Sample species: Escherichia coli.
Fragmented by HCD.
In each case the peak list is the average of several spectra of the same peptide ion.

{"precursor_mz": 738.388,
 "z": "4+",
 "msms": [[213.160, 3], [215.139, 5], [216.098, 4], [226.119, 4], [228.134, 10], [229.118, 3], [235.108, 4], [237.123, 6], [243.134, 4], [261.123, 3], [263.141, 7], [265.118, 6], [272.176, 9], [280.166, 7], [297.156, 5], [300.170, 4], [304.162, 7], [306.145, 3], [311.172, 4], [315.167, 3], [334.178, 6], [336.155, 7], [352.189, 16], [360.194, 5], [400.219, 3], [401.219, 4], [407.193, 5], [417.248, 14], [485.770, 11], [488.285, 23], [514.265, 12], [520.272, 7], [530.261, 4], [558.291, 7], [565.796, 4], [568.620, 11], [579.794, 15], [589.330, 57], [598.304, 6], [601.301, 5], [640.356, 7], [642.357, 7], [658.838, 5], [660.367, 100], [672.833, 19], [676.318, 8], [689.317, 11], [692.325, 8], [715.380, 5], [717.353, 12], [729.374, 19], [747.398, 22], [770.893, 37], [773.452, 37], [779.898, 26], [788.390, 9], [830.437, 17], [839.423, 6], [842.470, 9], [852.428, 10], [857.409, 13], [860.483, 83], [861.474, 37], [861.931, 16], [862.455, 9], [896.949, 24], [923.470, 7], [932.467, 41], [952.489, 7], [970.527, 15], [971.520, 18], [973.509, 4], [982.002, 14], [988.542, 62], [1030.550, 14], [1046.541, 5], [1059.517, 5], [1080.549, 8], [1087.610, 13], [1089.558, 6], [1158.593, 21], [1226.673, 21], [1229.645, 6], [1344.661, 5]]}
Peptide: ADKKDPSGPYVWITYAAVQSLATALER
Conf.: confident
Mods: none; Theoretical neutral mass: 2949.5236 Da; Intensity explained: 76%; Bonds covered: 17 of 26; Protein match: Leucine-specific-binding protein (livK, P04816); Organism: Escherichia coli; Order not fixed by the main ion series: A1-K3, K4-D5, P6-Y10, Y15-A16, E26-R27
Ions assigned:
  215.14 internal IT
  216.10 internal QS
  228.13 internal VQ
  235.11 internal YA
  237.12 internal TY-CO
  243.13 internal LE
  261.12 internal PY
  263.14 internal YV
  265.12 internal TY
  272.18 internal WI-CO
  297.16 b3-H2O
  300.17 internal WI
  304.16 y2
  306.15 internal YAA
  315.17 b3
  336.16 internal TYA
  360.19 internal PYV
  400.22 y3-NH3
  401.22 internal WIT
  407.19 internal TYAA
  417.25 y3
  485.77 y9-H2O²⁺
  488.29 y4
  520.27 b14³⁺
  530.26 b10²⁺
  558.29 b5
  579.79 b11²⁺
  589.33 y5
  598.30 b16³⁺
  601.30 internal PSGPYV
  642.36 y6-H2O
  660.37 y6
  672.83 b12²⁺
  729.37 b13²⁺
  747.40 y14²⁺
  770.89 b14-H2O²⁺
  773.45 y7
  779.90 b14²⁺
  842.47 y8-H2O
  852.43 b15-H2O²⁺
  860.48 y8
  861.47 y8+i
  896.95 b16²⁺
  923.47 b17-H2O²⁺
  932.47 b17²⁺
  970.53 y9-H2O
  971.52 y9-NH3
  982.00 b18²⁺
  988.54 y9
  1059.52 b10
  1080.55 b20-H2O²⁺
  1087.61 y10
  1344.66 b12